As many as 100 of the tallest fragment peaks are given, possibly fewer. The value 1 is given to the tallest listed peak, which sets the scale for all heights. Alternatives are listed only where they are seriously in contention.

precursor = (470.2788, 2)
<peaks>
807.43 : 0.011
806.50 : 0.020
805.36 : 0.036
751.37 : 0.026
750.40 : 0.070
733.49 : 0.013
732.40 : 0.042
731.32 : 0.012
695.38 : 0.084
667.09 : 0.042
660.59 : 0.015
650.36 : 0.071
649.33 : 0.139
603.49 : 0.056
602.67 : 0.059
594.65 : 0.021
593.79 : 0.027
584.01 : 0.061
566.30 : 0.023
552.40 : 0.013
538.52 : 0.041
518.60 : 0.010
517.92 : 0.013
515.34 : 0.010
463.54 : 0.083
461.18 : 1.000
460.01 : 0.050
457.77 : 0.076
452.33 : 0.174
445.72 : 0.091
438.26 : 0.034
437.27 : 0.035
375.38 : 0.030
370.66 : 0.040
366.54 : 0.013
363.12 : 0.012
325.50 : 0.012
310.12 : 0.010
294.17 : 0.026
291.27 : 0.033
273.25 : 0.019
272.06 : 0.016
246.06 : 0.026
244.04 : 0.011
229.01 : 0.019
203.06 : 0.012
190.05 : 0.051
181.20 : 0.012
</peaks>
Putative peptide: GK[+4.0251]TPEEIR[+6.0201], near certain, 99%
Modified residues: a SILAC label on K2 and a heavy SILAC label on R8
Molecular formula: C33[13C]6H64[2H]4N12O14
Error: +0.0 ppm
Matched intensity: 53%
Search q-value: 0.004
Observed mass: 938.543 Da
Stretches of unproven order: G1-K2, P4-E6, I7-R8
What each peak is: 294.17 is y2, 649.33 is y5, 750.40 is y6, 190.05 is b2, 291.27 is b3, 732.40 is y6-H2O, 461.18 is p-H2O(2+), 650.36 is y5+i, 733.49 is y6-H2O+i, 751.37 is y6+i

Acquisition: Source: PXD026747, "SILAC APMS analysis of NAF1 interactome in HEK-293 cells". Biological source: Homo sapiens. Affinity purification of GFP-tagged H/ACA RNP proteins (NAF1, NHP2, GAR1) from inducible HEK293 cells with SILAC labelling against control cells without the tagged protein. The aim is to map the interactome and the assembly intermediates of box H/ACA RNPs. Sample conditions: strain: Flp-In T-REx 293; material: cells; time: 3 h induction. The peptides result from digestion with trypsin. The spectra were recorded on LTQ Orbitrap Elite. Fragment tolerance: 0.5 m/z.